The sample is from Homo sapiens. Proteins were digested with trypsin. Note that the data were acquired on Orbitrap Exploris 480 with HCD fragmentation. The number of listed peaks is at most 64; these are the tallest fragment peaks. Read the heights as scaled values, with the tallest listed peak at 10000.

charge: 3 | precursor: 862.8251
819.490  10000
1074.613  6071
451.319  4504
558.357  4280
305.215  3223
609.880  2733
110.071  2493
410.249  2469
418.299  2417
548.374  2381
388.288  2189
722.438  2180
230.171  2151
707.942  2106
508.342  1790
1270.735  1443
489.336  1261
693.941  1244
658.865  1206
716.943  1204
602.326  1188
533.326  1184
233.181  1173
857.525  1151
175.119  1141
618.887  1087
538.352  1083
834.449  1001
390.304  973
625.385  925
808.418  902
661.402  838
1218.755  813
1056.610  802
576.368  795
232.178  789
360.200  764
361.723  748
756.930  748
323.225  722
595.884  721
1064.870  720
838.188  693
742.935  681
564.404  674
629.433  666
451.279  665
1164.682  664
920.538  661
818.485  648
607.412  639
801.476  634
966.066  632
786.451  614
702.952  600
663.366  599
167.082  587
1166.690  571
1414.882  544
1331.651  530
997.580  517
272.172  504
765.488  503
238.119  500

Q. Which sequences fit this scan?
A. [+304.2071]-LAS[+79.9663]PMK[+304.2071]PVPGTPPSSK[+304.2071]
Match probability: 0.99
Not ruled out: n/a

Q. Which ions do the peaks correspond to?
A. [(305.215, "cleaved tag"), (361.723, "y4^2"), (390.304, "a1"), (410.249, "y5^2"), (418.299, "b1"), (451.319, "y1"), (489.336, "b2"), (538.352, "y2"), (558.357, "b3-H3PO4"), (609.880, "b6-H3PO4^2"), (625.385, "y3"), (629.433, "internal K[+304.2071]PV"), (658.865, "b6^2"), (661.402, "internal PMK[+304.2071]"), (707.942, "b8-H3PO4^2"), (722.438, "y4"), (756.930, "b8^2"), (786.451, "b5-H3PO4"), (801.476, "y5-H2O"), (819.490, "y5"), (857.525, "internal PMK[+304.2071]PV"), (920.538, "y6"), (966.066, "y13^2"), (1056.610, "y8-H2O"), (1074.613, "y8"), (1218.755, "b6-H3PO4"), (1270.735, "y10"), (1414.882, "b8-H3PO4")]

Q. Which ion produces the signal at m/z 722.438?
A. The ion observed at m/z 722.438 is y4. It represents the last 4 residues (PSSK), charge 1+.

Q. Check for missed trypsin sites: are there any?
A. None.

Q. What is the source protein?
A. Mediator of RNA polymerase II transcription subunit 1 (MED1, Q15648), residues 1205 to 1220.